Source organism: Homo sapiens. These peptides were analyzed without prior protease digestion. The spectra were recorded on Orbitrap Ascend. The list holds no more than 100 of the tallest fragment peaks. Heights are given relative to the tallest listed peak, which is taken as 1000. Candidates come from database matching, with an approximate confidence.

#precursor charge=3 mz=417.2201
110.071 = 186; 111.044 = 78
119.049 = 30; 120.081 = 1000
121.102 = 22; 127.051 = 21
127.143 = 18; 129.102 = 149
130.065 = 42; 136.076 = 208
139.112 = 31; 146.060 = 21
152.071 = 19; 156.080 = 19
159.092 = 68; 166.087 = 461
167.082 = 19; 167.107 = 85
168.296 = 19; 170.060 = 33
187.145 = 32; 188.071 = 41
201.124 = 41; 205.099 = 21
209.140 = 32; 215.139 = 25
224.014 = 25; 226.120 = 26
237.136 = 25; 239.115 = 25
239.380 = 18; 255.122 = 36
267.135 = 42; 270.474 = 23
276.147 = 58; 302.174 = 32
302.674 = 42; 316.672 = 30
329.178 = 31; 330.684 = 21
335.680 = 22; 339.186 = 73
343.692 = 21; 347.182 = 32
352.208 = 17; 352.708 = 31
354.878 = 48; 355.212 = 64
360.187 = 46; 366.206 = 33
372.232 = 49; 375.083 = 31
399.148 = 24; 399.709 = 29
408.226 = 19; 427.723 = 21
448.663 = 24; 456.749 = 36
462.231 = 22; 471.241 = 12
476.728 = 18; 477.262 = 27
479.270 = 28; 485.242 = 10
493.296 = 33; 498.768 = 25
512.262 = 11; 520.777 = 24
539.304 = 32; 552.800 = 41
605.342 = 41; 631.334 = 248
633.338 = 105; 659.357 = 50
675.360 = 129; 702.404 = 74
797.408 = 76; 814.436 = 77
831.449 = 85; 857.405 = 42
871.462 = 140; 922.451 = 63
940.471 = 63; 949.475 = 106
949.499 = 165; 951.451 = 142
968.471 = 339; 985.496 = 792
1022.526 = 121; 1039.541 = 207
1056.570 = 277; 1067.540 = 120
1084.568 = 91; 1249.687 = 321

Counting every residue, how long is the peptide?
It contains 10 residues.

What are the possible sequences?
KSRWQQGNVF (99%)

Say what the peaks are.
120.081 F immonium
159.092 W immonium
166.087 y1+
343.692 b5++
355.212 b3-NH3+
372.232 b3+
427.723 b7-NH3++
797.408 b6-NH3+
814.436 b6+
871.462 b7+
968.471 b8-NH3+
985.496 b8+
1056.570 a9+
1067.540 b9-NH3+
1084.568 b9+